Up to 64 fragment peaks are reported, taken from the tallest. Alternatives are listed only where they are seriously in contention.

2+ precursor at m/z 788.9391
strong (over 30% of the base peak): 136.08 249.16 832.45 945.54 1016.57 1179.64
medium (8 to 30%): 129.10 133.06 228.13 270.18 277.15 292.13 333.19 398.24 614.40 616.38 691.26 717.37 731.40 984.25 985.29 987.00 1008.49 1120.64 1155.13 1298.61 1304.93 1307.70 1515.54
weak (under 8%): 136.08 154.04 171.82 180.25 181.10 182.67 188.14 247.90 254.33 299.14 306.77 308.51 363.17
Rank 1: LGVQYALTDNLTLR
Match confidence: secure, 99%
Elemental formula: C70H117N19O22; Error: +1.0 ppm; Intensity explained: 60%; Backbone bonds with an ion: 7 of 13; Protein: Long-chain fatty acid transport protein (THSYN_05600, A0A2K8U4F9); Protein positions: 394-407; Organism: Candidatus Thiodictyon; Measured neutral mass: 1575.864 Da
Identified fragments:
ion	m/z
y10	1179.64
y9	1016.57
y8	945.54
Y immonium	136.08
y7	832.45
y6	731.40
b4	398.24
int VQ	228.13
b3	270.18
y5	616.38
y11	1307.70
int QY	292.13
int QYA	363.17

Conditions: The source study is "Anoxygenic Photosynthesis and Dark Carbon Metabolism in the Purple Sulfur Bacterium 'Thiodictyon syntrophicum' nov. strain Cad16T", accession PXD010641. The sample originates from Candidatus Thiodictyon syntrophicum str. Cad16. Recorded for this sample: strain: Cad16T; genome: GCA_002813775.1; material: cells from in situ dialysis bag culture; medium: autotrophic Pfennig's medium II; setting: Lake Cadagno chemocline, in situ. Peptides were generated by digestion with trypsin. Recorded with HCD fragmentation (instrument: Q Exactive).